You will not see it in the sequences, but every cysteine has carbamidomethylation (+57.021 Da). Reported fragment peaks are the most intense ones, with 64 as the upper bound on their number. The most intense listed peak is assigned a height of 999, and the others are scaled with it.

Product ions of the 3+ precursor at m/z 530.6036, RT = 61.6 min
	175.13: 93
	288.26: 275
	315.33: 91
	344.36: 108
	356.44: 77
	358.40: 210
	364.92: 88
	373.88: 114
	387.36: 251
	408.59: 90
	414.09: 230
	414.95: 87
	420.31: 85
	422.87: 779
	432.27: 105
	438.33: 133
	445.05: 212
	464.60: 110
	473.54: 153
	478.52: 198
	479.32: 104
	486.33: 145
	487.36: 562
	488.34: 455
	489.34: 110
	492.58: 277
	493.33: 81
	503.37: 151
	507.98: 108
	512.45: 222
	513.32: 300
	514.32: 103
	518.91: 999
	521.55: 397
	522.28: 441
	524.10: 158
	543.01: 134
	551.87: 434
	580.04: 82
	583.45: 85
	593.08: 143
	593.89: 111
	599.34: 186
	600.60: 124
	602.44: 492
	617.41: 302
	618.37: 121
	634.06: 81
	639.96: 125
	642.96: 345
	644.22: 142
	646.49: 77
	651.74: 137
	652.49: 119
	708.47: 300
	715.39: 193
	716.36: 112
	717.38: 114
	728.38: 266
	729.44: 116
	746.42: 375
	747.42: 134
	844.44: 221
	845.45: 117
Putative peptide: MRIENAEEETVLR, 99%
Modifications: none
Chemical formula: C65H112N20O24S
Precursor mass error: +0.7 ppm
Share of listed intensity explained: 52%
Bond coverage: 7 of 12
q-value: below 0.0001
Measured neutral mass: 1588.789 Da
Assignments:
- b7²⁺, 422.87
- b8²⁺, 487.36
- b10²⁺, 602.44
- y4, 488.34
- b9²⁺, 551.87
- y6, 746.42
- b11-H2O²⁺ or y11-H2O²⁺, 642.96
- y5, 617.41
- b4-NH3, 513.32
- b12²⁺, 708.47
- y2, 288.26
- y3, 387.36
- b7, 844.44
- b6²⁺, 358.40
- b6, 715.39
- y5-H2O, 599.34
- y11²⁺ or b11²⁺, 651.74
- y6 isotope, 747.42
- y7²⁺, 438.33
- y5 isotope, 618.37
- b7 isotope, 845.45
- y6²⁺, 373.88
- b6 isotope, 716.36
- y4 isotope, 489.34
- b4-NH3 isotope, 514.32
- y1, 175.13

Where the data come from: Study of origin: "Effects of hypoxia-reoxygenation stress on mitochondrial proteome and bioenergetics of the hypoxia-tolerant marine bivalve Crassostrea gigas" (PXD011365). The origin of the sample is Magallana gigas. Experimental condition: material: gill mitochondria; extract: phosphoprotein-enriched mitochondrial proteins. Protease for the digest: trypsin. Method used for fragmentation: CID. Expect fragment mass errors of up to 0.5 m/z.